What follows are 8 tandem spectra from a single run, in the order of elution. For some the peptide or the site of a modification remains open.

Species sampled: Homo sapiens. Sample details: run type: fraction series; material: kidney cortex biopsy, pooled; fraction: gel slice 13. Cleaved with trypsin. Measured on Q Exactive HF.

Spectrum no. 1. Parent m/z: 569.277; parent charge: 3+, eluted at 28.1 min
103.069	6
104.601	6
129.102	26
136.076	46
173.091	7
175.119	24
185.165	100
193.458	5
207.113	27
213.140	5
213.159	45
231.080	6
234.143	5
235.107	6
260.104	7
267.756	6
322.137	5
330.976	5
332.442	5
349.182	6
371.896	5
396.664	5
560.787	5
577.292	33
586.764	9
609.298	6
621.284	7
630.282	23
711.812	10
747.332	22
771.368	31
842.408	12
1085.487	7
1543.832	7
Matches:
1) LVAYSSDQAH[Carbamidomethyl]SSVER (medium, 75%)
2) another sequence or form (very low, 25%)
What each peak is: imm. Y (136.076), y1+ (175.119), a2+ (185.165), int. AY-CO (207.113), b2+ (213.159), int. AY (235.107), int. AYS (322.137), y5+ (577.292), y10++ (586.764), y11-H2O++ (621.284), y11++ (630.282), y12++ (711.812), y13++ (747.332), y6+ (771.368), y7+ (842.408), y9+ (1085.487)

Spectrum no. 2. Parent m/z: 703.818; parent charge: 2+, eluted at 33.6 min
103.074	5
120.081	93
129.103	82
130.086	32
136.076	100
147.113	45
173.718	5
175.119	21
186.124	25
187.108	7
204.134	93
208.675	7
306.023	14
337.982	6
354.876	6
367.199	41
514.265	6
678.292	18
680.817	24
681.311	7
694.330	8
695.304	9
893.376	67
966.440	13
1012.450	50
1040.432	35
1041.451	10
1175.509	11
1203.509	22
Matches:
1) [Formyl]-SSFRGDTNFYGK (very low, 25%)
2) S[Formyl]SFRGDTNFYGK (very low, 5%)
3) SS[Formyl]FRGDTNFYGK (very low, 5%)
4) another sequence or form (medium, 65%)
What each peak is (first sequence): imm. F (120.081), y1-H2O+ (129.103), y1-NH3+ (130.086), imm. Y (136.076), y1+ (147.113), y2-H2O+ (186.124), y2-NH3+ (187.108), y2+ (204.134), y3+ (367.199), y4+ (514.265), b6+ (678.292), prec-NH3++ (695.304), b8+ (893.376), a10+ (1175.509), b10+ (1203.509)

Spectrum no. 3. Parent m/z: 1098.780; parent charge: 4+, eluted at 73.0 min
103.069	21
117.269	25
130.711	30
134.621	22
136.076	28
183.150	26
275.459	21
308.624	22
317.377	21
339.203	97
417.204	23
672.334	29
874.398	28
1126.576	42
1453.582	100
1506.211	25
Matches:
1) RLTDADAMKYTIVVSATASDAAPLQYLAPYSGC[Carbamidomethyl]SMGEYFR as its M+2 isotope (low, 55%)
2) another sequence or form (low, 45%)
What each peak is: imm. Y (136.076), int. PLQ (339.203), b6+ (672.334), b8+ (874.398), b22++ (1126.576), y12+ (1453.582), y28++ (1506.211)

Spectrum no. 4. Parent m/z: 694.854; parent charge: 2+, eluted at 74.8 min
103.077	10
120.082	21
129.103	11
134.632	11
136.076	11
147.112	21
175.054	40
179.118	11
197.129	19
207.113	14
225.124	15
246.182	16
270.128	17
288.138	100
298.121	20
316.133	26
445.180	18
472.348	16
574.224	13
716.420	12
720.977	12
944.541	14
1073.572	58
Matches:
1) [Acetyl]-C[Carbamidomethyl]LEEVEDLIVK (fairly high, 90%)
What each peak is: y1-H2O+ (129.103), y1+ (147.112), a1+ (175.054), y2+ (246.182), a2+ (288.138), b2-H2O+ (298.121), b2+ (316.133), b3+ (445.180), y4+ (472.348), b4+ (574.224), y6+ (716.420), y8+ (944.541), y9+ (1073.572)

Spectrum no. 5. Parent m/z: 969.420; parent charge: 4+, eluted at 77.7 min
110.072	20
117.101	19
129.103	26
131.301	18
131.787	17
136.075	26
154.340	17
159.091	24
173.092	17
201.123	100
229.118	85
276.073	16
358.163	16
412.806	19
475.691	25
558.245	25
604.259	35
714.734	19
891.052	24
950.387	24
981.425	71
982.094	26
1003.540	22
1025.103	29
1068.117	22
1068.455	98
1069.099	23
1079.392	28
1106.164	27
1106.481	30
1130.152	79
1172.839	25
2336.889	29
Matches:
1) DLEEALEMGVDWSLREGYAWAEDKEHC[Carbamidomethyl]EEYGR as its M+2 isotope (fairly high, 90%)
What each peak is: imm. H (110.072), imm. Y (136.075), imm. W (159.091), a2+ (201.123), b2+ (229.118), b3+ (358.163), y7++ (475.691), b5+ (558.245), y9++ (604.259), y21+++ (891.052), y7+ (950.387), y24+++ (981.425), y25+++ (1025.103), y26+++ (1068.117), y26+++ iso1 (1068.455)

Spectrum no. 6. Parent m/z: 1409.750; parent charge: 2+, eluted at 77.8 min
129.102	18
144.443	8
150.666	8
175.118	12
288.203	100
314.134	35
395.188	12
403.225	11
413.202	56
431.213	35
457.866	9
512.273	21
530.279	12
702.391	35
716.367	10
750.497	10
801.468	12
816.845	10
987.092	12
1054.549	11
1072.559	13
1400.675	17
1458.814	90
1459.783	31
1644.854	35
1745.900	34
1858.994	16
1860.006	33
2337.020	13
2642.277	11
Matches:
1) ETTVVWDKITGEPLYNAVVWLDLR as its M+1 isotope (high, 99%)
What each peak is: y1+ (175.118), y2+ (288.203), b3-H2O+ (314.134), y3+ (403.225), b4-H2O+ (413.202), b4+ (431.213), b5-H2O+ (512.273), b5+ (530.279), y5+ (702.391), b6+ (716.367), y6+ (801.468), b9-H2O+ (1054.549), b9+ (1072.559), y12+ (1458.814), y14+ (1644.854), y15+ (1745.900), y16+ (1858.994), y16+ iso1 (1860.006)

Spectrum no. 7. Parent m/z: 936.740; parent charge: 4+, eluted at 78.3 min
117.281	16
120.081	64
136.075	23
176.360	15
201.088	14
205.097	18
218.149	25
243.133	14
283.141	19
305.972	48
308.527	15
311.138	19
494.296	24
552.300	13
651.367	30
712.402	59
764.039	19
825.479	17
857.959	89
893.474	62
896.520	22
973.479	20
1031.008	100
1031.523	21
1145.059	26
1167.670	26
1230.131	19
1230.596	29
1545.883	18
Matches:
1) AALQESRPLHVVLGNEAC[Carbamidomethyl]DLDSTVSALALAFYLAK as its M+1 isotope (fairly high, 90%)
What each peak is: imm. F (120.081), imm. Y (136.075), y2+ (218.149), int. FY-CO (283.141), int. FY (311.138), y4+ (494.296), b10++ (552.300), b12++ (651.367), y6+ (712.402), y7+ (825.479), b16++ (857.959), b17++ (893.474), y8+ (896.520), b28+++ (973.479), b19++ (1031.008), b21++ (1145.059), y11+ (1167.670), b23-NH3++ (1230.596)

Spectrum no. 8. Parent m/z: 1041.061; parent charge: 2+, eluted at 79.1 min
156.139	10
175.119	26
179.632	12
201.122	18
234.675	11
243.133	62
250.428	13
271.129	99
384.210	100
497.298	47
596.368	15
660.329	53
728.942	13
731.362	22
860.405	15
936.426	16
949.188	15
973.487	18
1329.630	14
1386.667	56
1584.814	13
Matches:
1) [Acetyl]-DILIVVGNEIIEAPMAWR (fairly high, 85%)
2) another sequence or form (very low, 15%)
What each peak is: y1+ (175.119), a2+ (243.133), b2+ (271.129), b3+ (384.210), b4+ (497.298), b5+ (596.368), y5+ (660.329), y6+ (731.362), y7+ (860.405), y8+ (973.487), y12+ (1386.667), y14+ (1584.814)